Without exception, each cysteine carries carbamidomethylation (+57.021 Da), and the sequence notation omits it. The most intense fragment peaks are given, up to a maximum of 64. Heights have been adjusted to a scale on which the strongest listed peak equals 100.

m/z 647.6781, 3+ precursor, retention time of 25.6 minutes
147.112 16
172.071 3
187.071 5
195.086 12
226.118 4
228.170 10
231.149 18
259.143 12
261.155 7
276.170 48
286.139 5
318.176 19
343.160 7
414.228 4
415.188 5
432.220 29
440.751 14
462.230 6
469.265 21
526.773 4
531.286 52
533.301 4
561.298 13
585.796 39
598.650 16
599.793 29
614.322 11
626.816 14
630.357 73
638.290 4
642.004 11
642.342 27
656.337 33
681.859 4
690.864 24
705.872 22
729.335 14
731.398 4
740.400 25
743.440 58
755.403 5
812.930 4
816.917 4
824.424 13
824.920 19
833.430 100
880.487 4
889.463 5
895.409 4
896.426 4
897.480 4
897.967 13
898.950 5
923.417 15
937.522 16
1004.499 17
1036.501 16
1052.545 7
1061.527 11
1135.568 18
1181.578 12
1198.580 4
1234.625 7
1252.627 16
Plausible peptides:
1) FKGEVKAEDGHLVVNGNK | high, 99%
PTMs: none; Formula: C85H137N25O27; Precursor error: +0.5 ppm; Explained intensity: 81%; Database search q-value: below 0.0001; Source protein: Glyceraldehyde-3-phosphate dehydrogenase (100118170, A0A7M7QU19); Taxon: Nasonia vitripennis; Neutral mass: 1940.012 Da
Ions assigned: 147.112 is y1, 172.071 is int. NG, 187.071 is int. GE, 195.086 is int. GH, 228.170 is int. VK, 259.143 is b2-NH3, 261.155 is y2, 276.170 is b2, 286.139 is int. GEV, 318.176 is y3, 415.188 is y4-NH3, 432.220 is y4, 440.751 is y8^2, 462.230 is b4, 469.265 is y9^2, 526.773 is y10^2, 531.286 is y5, 561.298 is b5, 598.650 is y17^3, 599.793 is b11^2, 626.816 is y12^2, 630.357 is y6, 642.004 is precursor-NH3^3, 656.337 is b12^2, 681.859 is y13-H2O^2, 690.864 is y13^2, 705.872 is b13^2, 731.398 is y14-H2O^2, 740.400 is y14^2, 743.440 is y7, 755.403 is b14^2, 824.424 is y16-H2O^2, 824.920 is y16-NH3^2, 833.430 is y16^2, 880.487 is y8, 889.463 is b8, 897.480 is y17^2, 897.967 is b17^2, 937.522 is y9, 1004.499 is b9, 1052.545 is y10, 1061.527 is b10, 1181.578 is y11, 1198.580 is b11, 1234.625 is y12-H2O, 1252.627 is y12

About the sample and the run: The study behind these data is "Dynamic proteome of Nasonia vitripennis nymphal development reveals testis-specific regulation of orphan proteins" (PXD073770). The analysed material came from Nasonia vitripennis. Proteins were cut into peptides with trypsin. The data come from Q Exactive HF.